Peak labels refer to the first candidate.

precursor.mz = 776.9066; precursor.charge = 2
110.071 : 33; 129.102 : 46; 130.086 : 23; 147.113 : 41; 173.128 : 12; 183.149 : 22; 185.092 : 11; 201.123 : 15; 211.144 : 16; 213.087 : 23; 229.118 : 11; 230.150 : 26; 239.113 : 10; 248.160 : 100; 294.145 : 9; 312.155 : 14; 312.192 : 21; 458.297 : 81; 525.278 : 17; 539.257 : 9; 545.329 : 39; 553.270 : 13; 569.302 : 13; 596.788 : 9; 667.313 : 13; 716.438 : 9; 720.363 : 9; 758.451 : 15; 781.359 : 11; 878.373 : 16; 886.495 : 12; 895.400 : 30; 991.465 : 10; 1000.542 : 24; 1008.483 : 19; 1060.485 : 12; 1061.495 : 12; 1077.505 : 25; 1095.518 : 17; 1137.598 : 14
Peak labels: {"147.11": "y1 +K", "248.16": "y2 +T", "458.30": "y4 +PI", "545.33": "y5 +S", "886.50": "y8 +NNI", "1000.54": "y9 +N", "1137.60": "y10 +H", "569.30": "y10^2", "720.36": "y13^2 +SNT", "201.12": "b2 +IS", "553.27": "b5 +NTH", "667.31": "b6 +N", "781.36": "b7 +N", "895.40": "b8 +N", "1008.48": "b9 +I", "1095.52": "b10 +S", "596.79": "b11^2 +P", "129.10": "y1-H2O", "130.09": "y1-NH3", "230.15": "y2-H2O", "878.37": "b8-NH3", "991.47": "b9-NH3", "1077.51": "b10-H2O", "539.26": "b10-H2O^2", "173.13": "a2", "525.28": "a5", "183.15": "internal PI-CO", "185.09": "internal SP", "211.14": "internal PI", "239.11": "internal TH", "312.19": "internal PIT", "110.07": "immonium H"}
Sequence: ISNTHNNNISPITK
Chance of being right: 0.99
Bond coverage: 12 of 13; From protein: Cell division control protein 24 (CDC24, P11433); Position in protein: 802-815; Organism: Saccharomyces cerevisiae; Observed mass: 1551.799 Da; Stretches of unproven order: N3-T4

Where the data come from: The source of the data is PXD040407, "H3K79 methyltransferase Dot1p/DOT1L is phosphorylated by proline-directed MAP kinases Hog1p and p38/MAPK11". Organism of origin: Saccharomyces cerevisiae. The study maps sites on the H3K79 methyltransferase Dot1p that are phosphorylated by the MAP kinase Hog1p, using in vitro kinase assays with dead-kinase controls (Hog1p-K52R, Hog1p-D144A) to rule out co-purified kinases. This entry holds one run: Dot1p purified from a yeast hog1 slt2 double-knockout strain. Sample details: material: purified Dot1p protein (gel band). The proteins were cleaved with trypsin. Acquisition was done on Q Exactive HF.